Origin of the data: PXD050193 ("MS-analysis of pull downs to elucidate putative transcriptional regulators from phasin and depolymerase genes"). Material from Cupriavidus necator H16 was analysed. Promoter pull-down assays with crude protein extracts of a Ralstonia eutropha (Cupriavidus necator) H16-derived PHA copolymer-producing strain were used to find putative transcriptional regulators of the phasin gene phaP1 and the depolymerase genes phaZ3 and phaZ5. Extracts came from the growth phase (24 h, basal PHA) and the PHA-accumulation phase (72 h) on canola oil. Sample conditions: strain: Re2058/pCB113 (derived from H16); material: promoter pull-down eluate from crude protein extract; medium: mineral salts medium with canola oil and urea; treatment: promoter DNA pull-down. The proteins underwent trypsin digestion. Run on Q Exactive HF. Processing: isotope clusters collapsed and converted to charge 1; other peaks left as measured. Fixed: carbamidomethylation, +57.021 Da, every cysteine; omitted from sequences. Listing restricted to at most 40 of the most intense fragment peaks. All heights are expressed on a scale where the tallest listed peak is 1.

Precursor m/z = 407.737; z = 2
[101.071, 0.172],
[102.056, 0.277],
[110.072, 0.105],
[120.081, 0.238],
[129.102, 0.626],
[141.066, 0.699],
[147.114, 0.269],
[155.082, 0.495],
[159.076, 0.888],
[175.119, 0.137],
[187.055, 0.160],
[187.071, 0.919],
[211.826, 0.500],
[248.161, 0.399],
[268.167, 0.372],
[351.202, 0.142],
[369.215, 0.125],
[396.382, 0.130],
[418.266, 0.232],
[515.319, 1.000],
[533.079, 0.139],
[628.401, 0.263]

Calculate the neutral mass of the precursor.
It comes to 813.459 Da, via (m/z − 1.00728) × 2.

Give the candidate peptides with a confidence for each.
GEIPGLTK
Confidence in the match: 99%

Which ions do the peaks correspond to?
y5 (515.319) | b2 (187.071) | a2 (159.076) | y1-H2O (129.102) | int(PG) (155.082) | y2 (248.161) | int(IPG) (268.167) | imm(E) (102.056) | y1 (147.114) | y6 (628.401) | y4 (418.266) | int(PGLT) (369.215)

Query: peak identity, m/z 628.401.
It is y6 at m/z 628.401: the last 6 residues (IPGLTK), charge 1+.